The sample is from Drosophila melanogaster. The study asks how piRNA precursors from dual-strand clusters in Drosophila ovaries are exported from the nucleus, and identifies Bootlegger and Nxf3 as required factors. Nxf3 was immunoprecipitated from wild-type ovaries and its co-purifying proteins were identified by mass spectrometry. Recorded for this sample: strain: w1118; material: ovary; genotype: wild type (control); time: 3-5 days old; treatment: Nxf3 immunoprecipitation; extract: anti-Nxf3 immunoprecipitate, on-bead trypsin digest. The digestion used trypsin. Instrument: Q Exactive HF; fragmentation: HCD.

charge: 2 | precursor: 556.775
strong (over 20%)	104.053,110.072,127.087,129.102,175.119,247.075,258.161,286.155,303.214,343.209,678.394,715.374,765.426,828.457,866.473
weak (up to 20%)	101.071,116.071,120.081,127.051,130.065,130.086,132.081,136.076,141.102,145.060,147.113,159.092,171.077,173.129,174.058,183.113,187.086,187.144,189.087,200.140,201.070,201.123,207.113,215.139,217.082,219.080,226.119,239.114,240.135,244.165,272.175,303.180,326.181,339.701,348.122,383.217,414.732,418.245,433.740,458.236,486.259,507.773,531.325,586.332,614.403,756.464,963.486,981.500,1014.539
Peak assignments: 175.119 -> y1; 303.214 -> y2; 418.245 -> y3; 531.325 -> y4; 678.394 -> y5; 339.701 -> y5 2+; 765.426 -> y6; 383.217 -> y6 2+; 866.473 -> y7; 433.740 -> y7 2+; 981.500 -> y8; 247.075 -> b2; 348.122 -> b3; 963.486 -> y8-H2O; 219.080 -> a2; 104.053 -> M immonium; 120.081 -> F immonium
Proposed peptide: MDTSFIDKR (prob. 99%)
Modified residues: none
Formula: C47H77N13O16S
Backbone bonds with an ion: 8 of 8
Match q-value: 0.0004
Observed mass: 1111.535 Da